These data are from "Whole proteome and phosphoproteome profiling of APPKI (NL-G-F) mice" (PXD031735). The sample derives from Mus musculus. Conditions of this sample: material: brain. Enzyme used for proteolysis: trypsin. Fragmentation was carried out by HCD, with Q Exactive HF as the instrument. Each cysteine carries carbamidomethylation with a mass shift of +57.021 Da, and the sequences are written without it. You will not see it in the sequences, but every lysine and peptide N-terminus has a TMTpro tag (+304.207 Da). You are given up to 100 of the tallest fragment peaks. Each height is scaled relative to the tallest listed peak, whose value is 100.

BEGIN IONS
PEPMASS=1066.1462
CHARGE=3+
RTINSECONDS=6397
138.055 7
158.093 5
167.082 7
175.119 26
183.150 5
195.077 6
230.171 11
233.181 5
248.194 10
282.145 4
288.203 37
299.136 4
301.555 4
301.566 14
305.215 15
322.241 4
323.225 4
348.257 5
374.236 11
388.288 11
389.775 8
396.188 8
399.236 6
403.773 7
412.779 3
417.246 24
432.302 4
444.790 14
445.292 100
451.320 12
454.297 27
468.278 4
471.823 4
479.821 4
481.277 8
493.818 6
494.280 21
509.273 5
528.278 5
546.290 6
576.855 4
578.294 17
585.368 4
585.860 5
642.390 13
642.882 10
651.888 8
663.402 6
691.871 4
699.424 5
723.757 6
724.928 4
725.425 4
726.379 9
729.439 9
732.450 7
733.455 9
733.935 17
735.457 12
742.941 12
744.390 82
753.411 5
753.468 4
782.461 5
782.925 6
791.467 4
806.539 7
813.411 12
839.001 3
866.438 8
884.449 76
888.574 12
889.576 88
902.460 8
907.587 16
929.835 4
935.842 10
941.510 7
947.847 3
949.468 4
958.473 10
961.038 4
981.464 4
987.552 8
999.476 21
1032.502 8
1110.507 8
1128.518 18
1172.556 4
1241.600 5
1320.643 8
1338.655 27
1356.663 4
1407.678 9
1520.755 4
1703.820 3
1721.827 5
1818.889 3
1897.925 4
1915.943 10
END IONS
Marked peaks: y1 at 175.119, y2 at 288.203, y3 at 417.246, y4 at 546.290, y6 at 744.390, y1-NH3 at 158.093, y3-H2O at 399.236, y4-H2O at 528.278, y6-H2O at 726.379, y7-H3PO4 at 813.411, y8-H3PO4 at 884.449, y9-H3PO4 at 999.476, y10-H3PO4 at 1128.518, y11-H3PO4 at 1241.600, y12-H3PO4 at 1338.655, b2-H3PO4 at 806.539, b2-H3PO4++ at 403.773, b3-H3PO4 at 907.587, b3-H2O at 987.552, b3-H3PO4++ at 454.297, b3-H2O++ at 494.280, b7-H3PO4++ at 691.871, cleaved tag at 305.215
Hits: {"S[Phospho]KTPPS[Phospho]NLS[Phospho]PIEDAS[Phospho]PTEELR": 0.75, "S[Phospho]KT[Phospho]PPSNLS[Phospho]PIEDAS[Phospho]PTEELR": 0.15, "SKT[Phospho]PPS[Phospho]NLS[Phospho]PIEDAS[Phospho]PTEELR": 0.10}
Protein match: Protein bassoon (Bsn, O88737) | Protein's organism: Mus musculus | Precursor neutral mass: 3195.417 Da